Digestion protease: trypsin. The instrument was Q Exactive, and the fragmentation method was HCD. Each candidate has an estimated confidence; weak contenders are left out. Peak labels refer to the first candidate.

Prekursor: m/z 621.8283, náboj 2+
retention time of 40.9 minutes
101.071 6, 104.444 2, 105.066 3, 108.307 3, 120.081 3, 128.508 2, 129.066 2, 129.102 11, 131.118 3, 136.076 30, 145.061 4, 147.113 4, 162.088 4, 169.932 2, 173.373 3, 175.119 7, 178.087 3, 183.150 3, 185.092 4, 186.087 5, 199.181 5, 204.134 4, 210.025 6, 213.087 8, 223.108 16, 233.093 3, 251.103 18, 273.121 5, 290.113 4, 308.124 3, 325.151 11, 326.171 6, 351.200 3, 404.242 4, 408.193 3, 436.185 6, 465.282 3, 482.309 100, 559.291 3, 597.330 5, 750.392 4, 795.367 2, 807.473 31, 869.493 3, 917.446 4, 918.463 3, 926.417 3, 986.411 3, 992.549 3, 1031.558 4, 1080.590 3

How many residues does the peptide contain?
It contains 11 residues.

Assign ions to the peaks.
175.119: y1 +R
482.309: y4 +PPL
597.330: y5 +D
807.473: y7 +PL
404.242: y7++
992.549: y9 +GQ
251.103: b2 +YS
308.124: b3 +G
436.185: b4 +Q
465.282: y4-NH3
233.093: b2-H2O
290.113: b3-H2O
223.108: a2
145.061: int(SG)
185.092: int(DP-CO)
186.087: int(GQ)
213.087: int(DP)
273.121: int(SGQ)
326.171: int(PLD)
101.071: Imm-Q
136.076: Imm-Y

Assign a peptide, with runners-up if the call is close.
1. YSGQPLDPPLR - 0.99